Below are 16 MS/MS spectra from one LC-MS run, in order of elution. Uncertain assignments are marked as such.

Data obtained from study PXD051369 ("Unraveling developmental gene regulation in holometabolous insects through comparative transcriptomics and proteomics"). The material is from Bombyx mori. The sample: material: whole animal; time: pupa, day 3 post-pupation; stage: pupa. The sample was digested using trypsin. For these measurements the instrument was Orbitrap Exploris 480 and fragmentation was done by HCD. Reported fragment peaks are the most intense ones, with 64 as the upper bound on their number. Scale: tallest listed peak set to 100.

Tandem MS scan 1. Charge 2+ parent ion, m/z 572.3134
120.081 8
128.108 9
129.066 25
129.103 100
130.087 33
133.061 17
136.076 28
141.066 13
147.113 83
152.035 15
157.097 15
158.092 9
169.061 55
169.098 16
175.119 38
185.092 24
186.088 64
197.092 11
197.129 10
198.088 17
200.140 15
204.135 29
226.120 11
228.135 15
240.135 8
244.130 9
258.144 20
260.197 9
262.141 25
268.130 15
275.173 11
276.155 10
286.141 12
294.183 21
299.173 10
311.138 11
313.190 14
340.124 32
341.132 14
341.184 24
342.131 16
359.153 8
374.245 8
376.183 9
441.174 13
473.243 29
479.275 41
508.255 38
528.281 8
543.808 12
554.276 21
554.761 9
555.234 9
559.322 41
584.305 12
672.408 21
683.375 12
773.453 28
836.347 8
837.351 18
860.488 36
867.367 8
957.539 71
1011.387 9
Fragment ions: 147.11 -> y1 +K | 275.17 -> y2 +Q | 374.25 -> y3 +V | 559.32 -> y5 +GQ | 672.41 -> y6 +I | 773.45 -> y7 +T | 860.49 -> y8 +S | 957.54 -> y9 +P | 479.28 -> y9++ | 186.09 -> b2 +GQ | 584.31 -> b6 | 129.10 -> y1-H2O | 130.09 -> y1-NH3 | 258.14 -> y2-NH3 | 169.06 -> b2-NH3 | 158.09 -> a2 | 268.13 -> int. PST-H2O | 286.14 -> int. PST | 299.17 -> int. IGQ
Sequences that fit: {"GQPSTIGQVQK at M+1": "99%"}
Backbone bonds with an ion: 8 of 10
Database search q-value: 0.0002

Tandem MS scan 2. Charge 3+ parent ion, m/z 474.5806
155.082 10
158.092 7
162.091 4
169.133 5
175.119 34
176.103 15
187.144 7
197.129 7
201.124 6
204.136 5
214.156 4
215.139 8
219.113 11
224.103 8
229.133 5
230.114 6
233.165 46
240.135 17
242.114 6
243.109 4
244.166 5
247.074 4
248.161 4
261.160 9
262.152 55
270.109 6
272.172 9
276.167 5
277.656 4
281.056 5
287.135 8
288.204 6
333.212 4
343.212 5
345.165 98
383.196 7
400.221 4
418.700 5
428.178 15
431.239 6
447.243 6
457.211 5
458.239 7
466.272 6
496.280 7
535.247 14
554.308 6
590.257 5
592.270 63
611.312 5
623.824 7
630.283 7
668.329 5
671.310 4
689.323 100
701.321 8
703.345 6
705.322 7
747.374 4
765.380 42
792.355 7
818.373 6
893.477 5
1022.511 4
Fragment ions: 333.21 -> y3 +SVK | 496.28 -> y4 +Y | 611.31 -> y5 +D | 668.33 -> y6 +G | 765.38 -> y7 +P | 383.20 -> y7++ | 893.48 -> y8 +K | 447.24 -> y8++ | 1022.51 -> y9 +E | 287.14 -> b2 +[Carbamidomethyl]-TQ | 400.22 -> b3 +I | 240.14 -> y4-NH3++ | 747.37 -> y7-H2O | 623.82 -> y11-NH3++ | 270.11 -> b2-NH3
Sequences that fit: {"[Carbamidomethyl]-TQIEKPGDYSVK": "35%"}

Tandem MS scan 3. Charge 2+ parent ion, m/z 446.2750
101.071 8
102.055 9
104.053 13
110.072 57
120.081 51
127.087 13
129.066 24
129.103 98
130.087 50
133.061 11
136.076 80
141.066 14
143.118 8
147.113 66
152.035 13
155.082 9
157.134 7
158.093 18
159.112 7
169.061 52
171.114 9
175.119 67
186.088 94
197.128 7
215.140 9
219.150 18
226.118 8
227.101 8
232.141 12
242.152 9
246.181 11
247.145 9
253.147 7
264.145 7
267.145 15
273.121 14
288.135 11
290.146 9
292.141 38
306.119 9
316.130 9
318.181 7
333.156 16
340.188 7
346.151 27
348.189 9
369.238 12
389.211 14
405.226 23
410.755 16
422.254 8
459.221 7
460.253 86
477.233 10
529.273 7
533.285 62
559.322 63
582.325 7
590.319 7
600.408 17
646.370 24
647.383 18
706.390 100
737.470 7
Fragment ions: 147.11 -> y1 +K | 246.18 -> y2 +V | 600.41 -> y5 +LQL | 737.47 -> y6 +H | 369.24 -> y6++ | 155.08 -> b2 +[Delta:H(2)C(2)]-AG | 292.14 -> b3 +H | 405.23 -> b4 +L | 533.29 -> b5 +Q | 267.15 -> b5++ | 646.37 -> b6 +L | 129.10 -> y1-H2O | 130.09 -> y1-NH3 | 127.09 -> a2 | 264.15 -> a3 | 101.07 -> Imm-Q | 110.07 -> Imm-H
Sequences that fit: {"[Delta:H(2)C(2)]-AGHLQLVK": "55%"}

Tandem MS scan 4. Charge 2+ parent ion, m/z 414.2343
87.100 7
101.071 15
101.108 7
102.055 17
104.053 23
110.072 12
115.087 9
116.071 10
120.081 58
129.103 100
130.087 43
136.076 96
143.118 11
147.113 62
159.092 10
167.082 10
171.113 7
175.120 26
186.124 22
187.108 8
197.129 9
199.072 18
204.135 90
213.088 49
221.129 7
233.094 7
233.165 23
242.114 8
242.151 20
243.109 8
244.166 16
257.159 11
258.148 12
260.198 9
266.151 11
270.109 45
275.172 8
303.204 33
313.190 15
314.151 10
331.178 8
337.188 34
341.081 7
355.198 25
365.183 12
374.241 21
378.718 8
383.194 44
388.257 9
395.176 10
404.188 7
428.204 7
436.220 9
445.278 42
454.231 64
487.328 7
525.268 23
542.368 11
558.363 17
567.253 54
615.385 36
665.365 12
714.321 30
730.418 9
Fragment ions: 147.11 -> y1 +K | 260.20 -> y2 +L | 374.24 -> y3 +N | 487.33 -> y4 +I | 244.17 -> y4++ | 558.36 -> y5 +A | 615.39 -> y6 +G | 730.42 -> y7 +D | 213.09 -> b2 +[Delta:H(2)C(2)]-AD | 270.11 -> b3 +G | 454.23 -> b5 +AI | 129.10 -> y1-H2O | 130.09 -> y1-NH3 | 436.22 -> b5-H2O | 242.11 -> a3 | 242.15 -> int. GAI | 101.11 -> Imm-K
Sequences that fit: {"[Delta:H(2)C(2)]-ADGAINLK": "85%"}
Backbone bonds with an ion: 7 of 7
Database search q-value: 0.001

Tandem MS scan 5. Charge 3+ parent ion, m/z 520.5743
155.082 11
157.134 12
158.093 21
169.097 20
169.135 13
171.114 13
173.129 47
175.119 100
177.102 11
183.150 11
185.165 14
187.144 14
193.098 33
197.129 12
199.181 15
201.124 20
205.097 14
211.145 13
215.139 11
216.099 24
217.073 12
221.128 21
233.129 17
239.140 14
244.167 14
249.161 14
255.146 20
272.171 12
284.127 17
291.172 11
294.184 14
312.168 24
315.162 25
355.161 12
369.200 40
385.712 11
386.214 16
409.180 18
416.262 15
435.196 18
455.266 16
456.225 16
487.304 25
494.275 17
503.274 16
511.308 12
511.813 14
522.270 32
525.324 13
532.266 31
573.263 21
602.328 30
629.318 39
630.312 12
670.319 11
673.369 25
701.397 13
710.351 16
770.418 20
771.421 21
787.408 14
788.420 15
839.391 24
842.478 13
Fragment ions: 175.12 -> y1 +R | 369.20 -> y3 +GH | 532.27 -> y4 +Y | 629.32 -> y5 +P | 315.16 -> y5++ | 456.23 -> b3 +[Acetyl]-LYH | 670.32 -> b5 +VD | 409.18 -> b6++ +M[Oxidation] | 158.09 -> y1-NH3 | 291.17 -> a2
Sequences that fit: {"[Acetyl]-LYHVDM[Oxidation]NPYGHR": "85%"}
Backbone bonds with an ion: 7 of 11
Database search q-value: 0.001

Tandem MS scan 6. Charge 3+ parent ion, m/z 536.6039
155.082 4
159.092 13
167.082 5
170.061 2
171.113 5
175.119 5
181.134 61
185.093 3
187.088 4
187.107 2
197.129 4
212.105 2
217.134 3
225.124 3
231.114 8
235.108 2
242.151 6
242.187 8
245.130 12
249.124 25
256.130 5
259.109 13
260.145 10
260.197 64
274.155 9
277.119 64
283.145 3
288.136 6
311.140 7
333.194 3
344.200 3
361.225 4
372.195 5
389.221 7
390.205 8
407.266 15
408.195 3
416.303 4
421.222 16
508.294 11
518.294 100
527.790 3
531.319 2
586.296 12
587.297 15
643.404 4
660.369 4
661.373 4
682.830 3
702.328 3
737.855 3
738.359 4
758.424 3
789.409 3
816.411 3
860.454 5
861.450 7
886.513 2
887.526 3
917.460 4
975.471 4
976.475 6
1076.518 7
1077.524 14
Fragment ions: 260.20 -> y2 +LK | 416.30 -> y3 +R | 531.32 -> y4 +D | 660.37 -> y5 +E | 789.41 -> y6 +E | 860.45 -> y7 +A | 975.47 -> y8 +D | 1076.52 -> y9 +T | 242.15 -> b2 +IQ | 242.19 -> y2-H2O | 737.86 -> y12-NH3++ | 225.12 -> b2-NH3 | 159.09 -> Imm-W | 661.37 -> y5 13C | 738.36 -> y12-NH3++ 13C | 861.45 -> y7 13C | 976.48 -> y8 13C | 1077.52 -> y9 13C
Sequences that fit: {"IQTWTDAEEDRLK at M+3": "99%"}
Backbone bonds with an ion: 9 of 12
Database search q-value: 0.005

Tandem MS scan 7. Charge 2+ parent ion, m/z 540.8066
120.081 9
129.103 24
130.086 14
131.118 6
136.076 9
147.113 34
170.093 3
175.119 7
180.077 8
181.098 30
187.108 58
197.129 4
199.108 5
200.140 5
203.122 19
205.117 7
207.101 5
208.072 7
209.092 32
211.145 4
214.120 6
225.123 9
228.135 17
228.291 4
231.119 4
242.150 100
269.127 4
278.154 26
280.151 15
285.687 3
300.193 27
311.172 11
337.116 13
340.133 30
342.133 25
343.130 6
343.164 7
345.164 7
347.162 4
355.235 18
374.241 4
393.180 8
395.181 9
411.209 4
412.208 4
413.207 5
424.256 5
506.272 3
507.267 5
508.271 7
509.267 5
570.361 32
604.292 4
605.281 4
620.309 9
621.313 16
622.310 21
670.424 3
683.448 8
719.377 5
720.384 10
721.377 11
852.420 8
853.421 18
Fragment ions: 147.11 -> y1 +K | 374.24 -> y3 +NL | 570.36 -> y5 +PV | 285.69 -> y5++ | 683.45 -> y6 +L | 269.13 -> b4 | 129.10 -> y1-H2O | 130.09 -> y1-NH3 | 180.08 -> b3-H2O | 170.09 -> a3
Sequences that fit: {"GT[Dehydrated]GAELPVNLK": "40%"}

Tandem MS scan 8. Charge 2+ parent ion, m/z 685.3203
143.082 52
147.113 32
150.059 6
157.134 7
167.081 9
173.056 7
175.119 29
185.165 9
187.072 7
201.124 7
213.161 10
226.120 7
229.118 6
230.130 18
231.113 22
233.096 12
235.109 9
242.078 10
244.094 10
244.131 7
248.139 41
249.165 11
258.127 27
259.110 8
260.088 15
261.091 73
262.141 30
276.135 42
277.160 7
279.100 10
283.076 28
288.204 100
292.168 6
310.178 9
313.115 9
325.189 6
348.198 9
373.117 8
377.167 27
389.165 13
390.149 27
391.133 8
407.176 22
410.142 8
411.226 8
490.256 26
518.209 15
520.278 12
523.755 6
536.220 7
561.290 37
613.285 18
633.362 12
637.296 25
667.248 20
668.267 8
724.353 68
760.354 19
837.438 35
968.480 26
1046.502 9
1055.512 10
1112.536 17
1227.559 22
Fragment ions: 147.11 -> y1 +K | 262.14 -> y2 +D | 377.17 -> y3 +D | 490.26 -> y4 +L | 561.29 -> y5 +A | 724.35 -> y6 +Y | 837.44 -> y7 +I | 968.48 -> y8 +M | 1055.51 -> y9 +S | 1112.54 -> y10 +G | 1227.56 -> y11 +D | 143.08 -> b2 +AA | 244.13 -> y2-H2O | 242.08 -> int. DGS-H2O | 244.09 -> int. ADG | 260.09 -> int. DGS
Sequences that fit: {"AADGSMIYALDDK": "99%"}
Backbone bonds with an ion: 11 of 12
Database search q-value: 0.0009
Peptide ends: one end was not made by the enzyme

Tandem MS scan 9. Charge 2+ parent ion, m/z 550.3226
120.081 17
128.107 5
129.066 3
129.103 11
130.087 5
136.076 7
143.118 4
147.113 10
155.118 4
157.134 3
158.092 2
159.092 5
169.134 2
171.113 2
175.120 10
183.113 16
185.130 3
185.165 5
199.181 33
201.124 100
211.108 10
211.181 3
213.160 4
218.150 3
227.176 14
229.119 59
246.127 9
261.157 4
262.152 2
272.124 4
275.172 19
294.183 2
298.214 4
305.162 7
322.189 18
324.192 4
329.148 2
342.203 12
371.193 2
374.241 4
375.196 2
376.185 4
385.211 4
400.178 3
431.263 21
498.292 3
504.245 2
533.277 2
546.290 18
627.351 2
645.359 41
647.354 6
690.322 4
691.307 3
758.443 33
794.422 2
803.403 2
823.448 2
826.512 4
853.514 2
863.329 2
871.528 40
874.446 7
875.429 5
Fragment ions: 147.11 -> y1 +K | 218.15 -> y2 +A | 275.17 -> y3 +G | 374.24 -> y4 +V | 431.26 -> y5 +G | 546.29 -> y6 +D | 645.36 -> y7 +V | 758.44 -> y8 +I | 871.53 -> y9 +L | 229.12 -> b2 +[Acetyl]-SV | 342.20 -> b3 +L | 129.10 -> y1-H2O | 130.09 -> y1-NH3 | 627.35 -> y7-H2O | 853.51 -> y9-H2O | 211.11 -> b2-H2O | 324.19 -> b3-H2O | 201.12 -> a2 | 129.07 -> int. GA | 185.17 -> int. VL-CO | 199.18 -> int. LI-CO | 213.16 -> int. VL | 227.18 -> int. LI | 272.12 -> int. VDG | 329.15 -> int. DGVG | 371.19 -> int. VDGV | 385.21 -> int. IVDG
Sequences that fit: {"[Acetyl]-SVLIVDGVGAK": "55%"}

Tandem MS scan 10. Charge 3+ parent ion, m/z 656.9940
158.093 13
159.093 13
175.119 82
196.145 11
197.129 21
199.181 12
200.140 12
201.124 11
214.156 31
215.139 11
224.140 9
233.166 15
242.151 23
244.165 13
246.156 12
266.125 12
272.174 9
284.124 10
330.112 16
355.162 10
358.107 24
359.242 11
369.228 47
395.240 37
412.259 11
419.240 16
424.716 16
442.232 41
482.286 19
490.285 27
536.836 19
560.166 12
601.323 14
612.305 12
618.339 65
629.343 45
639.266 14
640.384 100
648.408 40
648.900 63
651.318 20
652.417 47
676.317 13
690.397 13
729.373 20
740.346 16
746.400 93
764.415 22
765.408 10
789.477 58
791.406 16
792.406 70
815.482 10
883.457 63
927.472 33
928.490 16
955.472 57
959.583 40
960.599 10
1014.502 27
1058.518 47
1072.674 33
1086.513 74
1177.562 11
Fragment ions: 175.12 -> y1 +R | 246.16 -> y2 +A | 359.24 -> y3 +I | 490.29 -> y4 +M | 618.34 -> y5 +Q | 746.40 -> y6 +Q | 883.46 -> y7 +H | 442.23 -> y7++ | 1014.50 -> y8 +M | 1177.56 -> y9 +Y | 629.34 -> b5 | 792.41 -> b6 +Y | 955.47 -> b7 +Y | 1086.51 -> b8 +M | 676.32 -> b10++ +HQ | 740.35 -> b11++ +Q | 158.09 -> y1-NH3 | 729.37 -> y6-NH3 | 764.42 -> a6 | 927.47 -> a7 | 1058.52 -> a8 | 651.32 -> p-NH3+++ | 266.13 -> int. HQ
Sequences that fit: {"[Delta:H(2)C(2)]-RGELFYYMHQQMIAR": "55%"}

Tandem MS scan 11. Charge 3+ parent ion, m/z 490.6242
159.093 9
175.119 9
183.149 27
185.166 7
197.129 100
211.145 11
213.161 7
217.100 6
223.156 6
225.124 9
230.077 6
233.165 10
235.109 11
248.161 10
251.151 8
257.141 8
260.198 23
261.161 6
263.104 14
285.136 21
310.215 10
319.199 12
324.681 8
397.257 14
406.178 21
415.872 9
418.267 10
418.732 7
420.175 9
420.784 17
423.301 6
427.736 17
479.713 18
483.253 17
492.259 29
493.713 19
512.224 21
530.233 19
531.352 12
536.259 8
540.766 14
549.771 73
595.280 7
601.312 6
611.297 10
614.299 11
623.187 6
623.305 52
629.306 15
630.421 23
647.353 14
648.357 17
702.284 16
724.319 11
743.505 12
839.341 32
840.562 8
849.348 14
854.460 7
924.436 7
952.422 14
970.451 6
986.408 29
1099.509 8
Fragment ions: 248.16 -> y2 +TK | 319.20 -> y3 +A | 418.27 -> y4 +V | 531.35 -> y5 +L | 630.42 -> y6 +V | 743.51 -> y7 +I | 840.56 -> y8 +P | 420.78 -> y8++ | 285.14 -> b2 +HF | 530.23 -> b5 +SAS | 629.31 -> b6 +V | 512.22 -> b5-H2O | 611.30 -> b6-H2O | 257.14 -> a2 | 601.31 -> a6
Sequences that fit: {"HFSASVPIVLVATK at M+1": "99%"}
Backbone bonds with an ion: 9 of 13
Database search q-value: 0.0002

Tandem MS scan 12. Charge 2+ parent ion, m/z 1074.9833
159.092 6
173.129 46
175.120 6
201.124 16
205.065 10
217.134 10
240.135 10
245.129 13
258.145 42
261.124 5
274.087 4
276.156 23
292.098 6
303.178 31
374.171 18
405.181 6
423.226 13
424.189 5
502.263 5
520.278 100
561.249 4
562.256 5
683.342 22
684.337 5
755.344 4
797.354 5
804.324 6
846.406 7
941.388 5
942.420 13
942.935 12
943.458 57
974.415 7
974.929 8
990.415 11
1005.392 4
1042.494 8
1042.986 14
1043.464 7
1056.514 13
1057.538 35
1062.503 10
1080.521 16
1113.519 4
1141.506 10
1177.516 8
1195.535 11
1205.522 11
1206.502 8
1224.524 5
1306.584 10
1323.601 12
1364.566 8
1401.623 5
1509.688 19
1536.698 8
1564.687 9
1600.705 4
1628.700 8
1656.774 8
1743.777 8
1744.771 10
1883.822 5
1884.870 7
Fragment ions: 276.16 -> y2 +EK | 423.23 -> y3 +F | 520.28 -> y4 +P | 683.34 -> y5 +Y | 846.41 -> y6 +Y | 943.46 -> y7 +P | 1080.52 -> y8 +H | 1195.54 -> y9 +D | 1323.60 -> y10 +Q | 1509.69 -> y11 +W | 755.34 -> y11++ | 1656.77 -> y12 +F | 1743.78 -> y13 +S | 974.42 -> y15++ +GM[Oxidation] | 201.12 -> b2 +TV | 258.15 -> b3 +G | 405.18 -> b4 +M[Oxidation] | 1205.52 -> b10 | 1628.70 -> b13 +PYY | 502.26 -> y4-H2O | 1062.50 -> y8-H2O | 1306.58 -> y10-NH3 | 942.42 -> y15-CH4SO++ | 240.14 -> b3-H2O | 1141.51 -> b10-CH4SO | 1401.62 -> b12-CH4SO | 1564.69 -> b13-CH4SO | 173.13 -> a2 | 1177.52 -> a10 | 205.07 -> int. GM[Oxidation] | 217.13 -> int. PF-CO | 245.13 -> int. PF | 261.12 -> int. PY | 274.09 -> int. GM[Oxidation]S-H2O | 292.10 -> int. GM[Oxidation]S | 374.17 -> int. PFE | 424.19 -> int. PYY | 561.25 -> int. HPYY | 797.35 -> int. PYYPFE | 159.09 -> Imm-W | 562.26 -> int. HPYY 13C | 1744.77 -> y13 13C
Sequences that fit: {"TVGM[Oxidation]SFWQDHPYYPFEK at M+1": "99%"}
Backbone bonds with an ion: 14 of 16
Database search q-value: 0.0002

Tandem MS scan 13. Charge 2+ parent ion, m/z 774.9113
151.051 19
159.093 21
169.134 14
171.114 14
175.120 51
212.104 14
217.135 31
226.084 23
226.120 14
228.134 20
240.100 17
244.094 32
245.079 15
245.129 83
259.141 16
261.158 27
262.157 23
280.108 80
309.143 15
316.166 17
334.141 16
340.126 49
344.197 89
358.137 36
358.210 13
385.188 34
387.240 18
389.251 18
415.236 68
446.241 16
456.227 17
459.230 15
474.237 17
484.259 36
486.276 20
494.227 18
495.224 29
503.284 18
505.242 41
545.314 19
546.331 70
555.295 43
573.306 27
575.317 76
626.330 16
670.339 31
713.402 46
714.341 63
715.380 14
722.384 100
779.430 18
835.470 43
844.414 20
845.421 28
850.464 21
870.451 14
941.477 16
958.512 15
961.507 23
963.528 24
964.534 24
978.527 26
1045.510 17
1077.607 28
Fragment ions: 261.16 -> y2 +NK | 503.28 -> y4 +EL | 779.43 -> y6 +YL | 850.46 -> y7 +A | 978.53 -> y8 +Q | 1077.61 -> y9 +V | 244.09 -> b2 +EN | 358.14 -> b3 +N | 961.51 -> y8-NH3 | 226.08 -> b2-H2O | 340.13 -> b3-H2O
Sequences that fit: {"ENNLVQAYLELNK at M+1": "99%"}
Backbone bonds with an ion: 8 of 12
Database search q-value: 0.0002

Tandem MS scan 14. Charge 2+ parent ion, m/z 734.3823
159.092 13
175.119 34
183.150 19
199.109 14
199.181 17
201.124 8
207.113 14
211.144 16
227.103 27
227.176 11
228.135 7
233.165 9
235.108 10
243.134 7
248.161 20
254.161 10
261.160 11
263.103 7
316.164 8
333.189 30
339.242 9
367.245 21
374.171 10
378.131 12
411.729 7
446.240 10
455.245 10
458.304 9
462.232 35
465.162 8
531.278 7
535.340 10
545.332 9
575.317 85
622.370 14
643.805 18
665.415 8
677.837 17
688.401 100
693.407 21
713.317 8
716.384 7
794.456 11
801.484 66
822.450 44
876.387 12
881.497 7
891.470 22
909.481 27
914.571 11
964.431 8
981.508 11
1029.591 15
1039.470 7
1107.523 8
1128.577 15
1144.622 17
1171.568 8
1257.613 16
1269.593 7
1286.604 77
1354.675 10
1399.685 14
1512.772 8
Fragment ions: 248.16 -> y2 +KT | 458.30 -> y4 +PI | 545.33 -> y5 +S | 981.51 -> y8 +SWY | 1128.58 -> y9 +F | 1257.61 -> y10 +E | 1354.68 -> y11 +P | 677.84 -> y11++ | 211.14 -> b2 +IP | 1107.52 -> b9 | 183.15 -> a2 | 159.09 -> Imm-W
Sequences that fit: {"IPEFSWYSPIKT": "90%"}
Backbone bonds with an ion: 8 of 11
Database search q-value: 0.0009
Peptide ends: one end was not made by the enzyme

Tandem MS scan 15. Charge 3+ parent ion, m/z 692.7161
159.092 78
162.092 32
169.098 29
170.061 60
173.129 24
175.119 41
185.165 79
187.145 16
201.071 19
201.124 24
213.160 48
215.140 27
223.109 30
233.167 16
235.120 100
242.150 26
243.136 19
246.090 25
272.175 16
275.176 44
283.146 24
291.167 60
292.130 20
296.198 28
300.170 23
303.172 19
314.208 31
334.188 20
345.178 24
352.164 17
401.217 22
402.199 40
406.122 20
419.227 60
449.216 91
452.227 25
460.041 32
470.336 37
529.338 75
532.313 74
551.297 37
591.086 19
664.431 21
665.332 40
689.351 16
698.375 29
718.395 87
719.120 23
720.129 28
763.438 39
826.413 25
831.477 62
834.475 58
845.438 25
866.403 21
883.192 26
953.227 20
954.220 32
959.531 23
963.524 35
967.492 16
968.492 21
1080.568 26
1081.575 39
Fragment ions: 529.34 -> y5 | 763.44 -> y7 +SF | 834.48 -> y8 +A | 963.52 -> y9 +E | 213.16 -> b2 +VI | 314.21 -> b3 +T | 296.20 -> b3-H2O | 185.17 -> a2
Sequences that fit: {"VITVLASGEELEASFPATIK at M+1": "90%"}
Backbone bonds with an ion: 6 of 19
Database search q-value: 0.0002

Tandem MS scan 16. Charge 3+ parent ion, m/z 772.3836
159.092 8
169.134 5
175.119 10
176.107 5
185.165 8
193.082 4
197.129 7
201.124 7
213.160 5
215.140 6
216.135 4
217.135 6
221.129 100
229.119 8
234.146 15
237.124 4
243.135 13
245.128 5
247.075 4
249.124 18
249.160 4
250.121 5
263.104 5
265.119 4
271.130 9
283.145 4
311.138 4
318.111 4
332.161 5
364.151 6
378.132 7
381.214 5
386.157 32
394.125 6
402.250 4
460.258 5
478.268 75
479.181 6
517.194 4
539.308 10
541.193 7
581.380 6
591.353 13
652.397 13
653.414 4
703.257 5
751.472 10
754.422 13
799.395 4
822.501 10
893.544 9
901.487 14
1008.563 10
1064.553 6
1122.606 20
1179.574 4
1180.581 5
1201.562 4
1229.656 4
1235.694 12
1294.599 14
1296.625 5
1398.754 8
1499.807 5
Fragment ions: 175.12 -> y1 +R | 402.25 -> y3 +NL | 539.31 -> y4 +H | 652.40 -> y5 +L | 751.47 -> y6 +V | 822.50 -> y7 +A | 893.54 -> y8 +A | 1008.56 -> y9 +D | 1122.61 -> y10 +N | 1235.69 -> y11 +L | 1398.75 -> y12 +Y | 1499.81 -> y13 +T | 271.13 -> b2 +[Acetyl]-VE | 386.16 -> b3 +D | 517.19 -> b4 +M | 703.26 -> b6 +AD | 243.14 -> a2 | 318.11 -> int. DMA
Sequences that fit: {"[Acetyl]-VEDMADLTYLNDAAVLHNLR": "85%"}
Backbone bonds with an ion: 16 of 19
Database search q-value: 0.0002